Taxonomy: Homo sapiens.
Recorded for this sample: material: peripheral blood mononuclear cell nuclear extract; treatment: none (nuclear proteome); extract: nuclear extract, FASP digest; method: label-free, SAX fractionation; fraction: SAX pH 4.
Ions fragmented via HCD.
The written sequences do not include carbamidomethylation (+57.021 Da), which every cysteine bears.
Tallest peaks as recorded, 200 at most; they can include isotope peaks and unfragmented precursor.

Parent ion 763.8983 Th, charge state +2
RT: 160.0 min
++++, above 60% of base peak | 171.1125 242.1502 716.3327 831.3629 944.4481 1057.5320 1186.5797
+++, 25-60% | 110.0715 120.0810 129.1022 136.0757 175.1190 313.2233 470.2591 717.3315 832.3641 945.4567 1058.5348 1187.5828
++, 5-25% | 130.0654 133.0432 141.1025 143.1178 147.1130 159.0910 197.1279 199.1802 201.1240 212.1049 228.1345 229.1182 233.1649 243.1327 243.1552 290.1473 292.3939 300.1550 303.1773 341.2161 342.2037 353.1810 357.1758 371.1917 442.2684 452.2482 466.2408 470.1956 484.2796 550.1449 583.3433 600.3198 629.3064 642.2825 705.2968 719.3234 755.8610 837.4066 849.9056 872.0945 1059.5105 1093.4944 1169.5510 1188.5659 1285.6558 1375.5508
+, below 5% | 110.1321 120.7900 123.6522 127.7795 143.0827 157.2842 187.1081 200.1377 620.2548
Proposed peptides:
1. LGAVEILDSYYQR, 0.99
Modifications: none | Theoretical neutral mass: 1525.7777 Da | Precursor error: +2.9 ppm | Organism: Homo sapiens | Precursor neutral mass: 1525.782 Da
Annotated peaks:
  175.1190 y1
  303.1773 y2
  466.2408 y3
  629.3064 y4
  716.3327 y5
  831.3629 y6
  944.4481 y7
  1057.5320 y8
  1186.5797 y9
  171.1125 b2
  242.1502 b3
  341.2161 b4
  470.2591 b5
  583.3433 b6
  1169.5510 y9-17
  452.2482 b5-18
  143.1178 a2
  313.2233 a4
  442.2684 a5
  201.1240 internal-VE-28
  228.1345 internal-GAV
  229.1182 internal-VE
  243.1327 internal-EI
  300.1550 internal-AVE
  342.2037 internal-VEI
  357.1758 internal-GAVE
  136.0757 imm. Y
  243.1552 b3 iso1
  717.3315 y5 iso1
  832.3641 y6 iso1
  945.4567 y7 iso1
  1058.5348 y8 iso1
  1187.5828 y9 iso1